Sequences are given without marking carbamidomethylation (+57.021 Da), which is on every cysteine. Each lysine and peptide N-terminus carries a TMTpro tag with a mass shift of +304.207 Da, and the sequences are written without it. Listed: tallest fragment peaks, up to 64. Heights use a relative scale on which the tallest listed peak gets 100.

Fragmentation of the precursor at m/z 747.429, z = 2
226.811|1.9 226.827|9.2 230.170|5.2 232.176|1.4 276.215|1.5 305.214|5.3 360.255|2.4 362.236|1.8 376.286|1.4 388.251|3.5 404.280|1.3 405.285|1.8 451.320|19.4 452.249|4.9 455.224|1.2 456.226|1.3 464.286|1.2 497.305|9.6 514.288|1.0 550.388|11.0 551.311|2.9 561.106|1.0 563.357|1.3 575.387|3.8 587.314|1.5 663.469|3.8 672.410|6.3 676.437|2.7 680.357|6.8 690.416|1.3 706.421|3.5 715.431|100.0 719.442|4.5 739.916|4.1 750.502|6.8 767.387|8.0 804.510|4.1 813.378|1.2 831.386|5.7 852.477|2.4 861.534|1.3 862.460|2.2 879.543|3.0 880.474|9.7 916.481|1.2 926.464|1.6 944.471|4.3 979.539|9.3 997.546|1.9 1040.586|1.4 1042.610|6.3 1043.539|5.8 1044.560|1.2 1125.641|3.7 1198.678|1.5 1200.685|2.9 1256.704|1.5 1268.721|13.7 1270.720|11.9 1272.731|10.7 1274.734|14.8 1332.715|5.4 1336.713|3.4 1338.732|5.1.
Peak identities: 451.320 y1 +K | 550.388 y2 +V | 663.469 y3 +I | 750.502 y4 +S | 879.543 y5 +E | 1042.610 y6 +Y | 452.249 b1 +M(+15.99) | 831.386 b4 +YES | 944.471 b5 +I | 1043.539 b6 +V | 861.534 y5-H2O | 551.311 b2-CH4SO | 680.357 b3-CH4SO | 767.387 b4-CH4SO | 813.378 b4-H2O | 880.474 b5-CH4SO | 926.464 b5-H2O | 979.539 b6-CH4SO | 587.314 a2 | 916.481 a5 | 715.431 p-CH4SO 2+ | 305.214 cleaved tag
Call: M(+15.99)YESIVK
Probability: 0.99
Mods: oxidation on M1
Formula: C55[13C]14H114N10[15N]4O19S
Explained intensity: 58%
Bond coverage: 6 of 6
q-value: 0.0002
Protein match: DNA-directed RNA polymerase subunit beta (rpoB, Q6MJ09)
Residues: 1341-1347
Observed mass: 1492.843 Da

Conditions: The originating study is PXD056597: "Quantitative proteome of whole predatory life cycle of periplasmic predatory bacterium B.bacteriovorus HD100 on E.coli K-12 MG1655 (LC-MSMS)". Organism of origin: Bdellovibrio bacteriovorus HD100. Cell pellets boiled in SDS/DTT, SP3 cleanup, trypsin digestion, TMTpro 18-plex labelling with pooled reference, high-pH reversed-phase prefractionation into 9 pools, nano-LC C18 DDA on Orbitrap with HCD. Experimental condition: strain: HD100 and K-12 MG1655; material: cell pellet; genotype: wild type; medium: Ca/HEPES buffer. Digestion was done with trypsin. The instrument in this experiment was Orbitrap Fusion Lumos.